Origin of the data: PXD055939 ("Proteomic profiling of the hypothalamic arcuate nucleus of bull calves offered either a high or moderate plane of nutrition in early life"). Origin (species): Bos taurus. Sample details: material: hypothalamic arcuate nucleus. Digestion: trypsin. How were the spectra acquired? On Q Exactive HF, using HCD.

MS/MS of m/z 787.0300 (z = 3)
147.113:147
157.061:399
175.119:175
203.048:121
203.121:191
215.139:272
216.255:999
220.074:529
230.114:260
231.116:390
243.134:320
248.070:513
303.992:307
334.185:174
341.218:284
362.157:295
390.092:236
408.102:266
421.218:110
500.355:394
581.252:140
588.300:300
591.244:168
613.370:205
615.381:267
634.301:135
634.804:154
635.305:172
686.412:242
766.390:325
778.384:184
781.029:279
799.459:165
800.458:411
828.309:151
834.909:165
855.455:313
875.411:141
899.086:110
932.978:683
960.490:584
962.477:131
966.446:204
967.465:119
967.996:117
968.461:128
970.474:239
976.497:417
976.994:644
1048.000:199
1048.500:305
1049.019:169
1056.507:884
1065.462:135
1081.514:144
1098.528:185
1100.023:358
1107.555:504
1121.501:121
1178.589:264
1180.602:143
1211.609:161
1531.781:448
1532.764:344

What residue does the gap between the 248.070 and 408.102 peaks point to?
The distance between the peaks is 160.032, which fits the residue mass of cysteine (C) with carbamidomethylation, 160.031.

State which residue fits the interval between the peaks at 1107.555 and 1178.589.
The difference is 71.034, which corresponds to alanine (A), residue mass 71.037.

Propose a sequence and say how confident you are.
1) C(cam)SC(cam)SPVHPQQAFC(cam)NADIVIR (prob. 0.99)

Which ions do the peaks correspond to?
1056.507: y18++, 932.978: y16++, 976.994: y17++ iso1, 960.490: y8+, 220.074: a2+, 248.070: b2+, 1107.555: y9+, 1531.781: y13+, 976.497: y17++, 800.458: y7+, 500.355: y4+, 1100.023: y19++, 766.390: y13++, 1048.500: y18-NH3++ iso1, 781.029: precursor-H2O+++, 615.381: y5+, 408.102: b3+, 1178.589: y10+, 686.412: y6+, 390.092: b3-H2O+, 1048.000: y18-NH3++, 175.119: y1+, 334.185: int(PVH), 591.244: b10++, 834.909: y14++, 828.309: b7+, 967.996: y17-NH3++, 421.218: int(SPVH)

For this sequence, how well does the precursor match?
The m/z should be 787.0295 in theory, so the error is +0.6 ppm.

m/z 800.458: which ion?
The peak at m/z 800.458 belongs to y7+, i.e. the last 7 residues (NADIVIR), charge 1+.

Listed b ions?
b2, b3, b7 and b10.

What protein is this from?
Metalloproteinase inhibitor 2 (TIMP2, P16368), residues 27 to 46.